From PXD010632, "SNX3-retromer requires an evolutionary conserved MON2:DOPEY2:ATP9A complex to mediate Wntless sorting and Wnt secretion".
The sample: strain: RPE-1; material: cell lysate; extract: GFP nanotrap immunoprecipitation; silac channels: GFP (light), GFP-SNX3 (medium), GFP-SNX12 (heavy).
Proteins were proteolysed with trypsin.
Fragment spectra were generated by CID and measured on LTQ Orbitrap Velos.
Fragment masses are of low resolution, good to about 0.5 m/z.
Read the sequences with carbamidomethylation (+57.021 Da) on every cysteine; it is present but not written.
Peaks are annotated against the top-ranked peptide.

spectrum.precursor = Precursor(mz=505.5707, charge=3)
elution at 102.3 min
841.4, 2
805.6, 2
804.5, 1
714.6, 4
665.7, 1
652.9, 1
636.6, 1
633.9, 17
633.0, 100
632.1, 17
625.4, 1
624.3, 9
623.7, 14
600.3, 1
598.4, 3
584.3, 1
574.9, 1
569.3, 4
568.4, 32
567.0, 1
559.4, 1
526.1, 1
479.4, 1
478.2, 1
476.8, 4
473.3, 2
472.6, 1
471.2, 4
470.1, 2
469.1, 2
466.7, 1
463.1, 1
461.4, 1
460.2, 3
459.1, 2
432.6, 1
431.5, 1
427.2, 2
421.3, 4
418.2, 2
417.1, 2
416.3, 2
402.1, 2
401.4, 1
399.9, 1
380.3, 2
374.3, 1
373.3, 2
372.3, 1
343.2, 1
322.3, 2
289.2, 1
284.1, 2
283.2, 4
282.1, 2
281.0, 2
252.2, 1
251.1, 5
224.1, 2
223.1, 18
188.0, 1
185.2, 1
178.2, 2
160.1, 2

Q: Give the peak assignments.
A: 633.0 (y9^2); 568.4 (y8^2); 223.1 (a2); 623.7 (y9-H2O^2); 251.1 (b2); 476.8 (y10^3); 421.3 (y6^2); 714.6 (y10^2); 598.4 (y4); 841.4 (y6)

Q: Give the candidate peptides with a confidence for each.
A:
1) SYEFFNELYHR(+10.01): 99%

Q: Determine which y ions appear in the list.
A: y4, y6, y8, y9 and y10.

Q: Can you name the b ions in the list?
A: b2.

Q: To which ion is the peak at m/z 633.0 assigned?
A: That's y9^2 at m/z 633.0, in other words the last 9 residues (EFFNELYHR), charge 2+.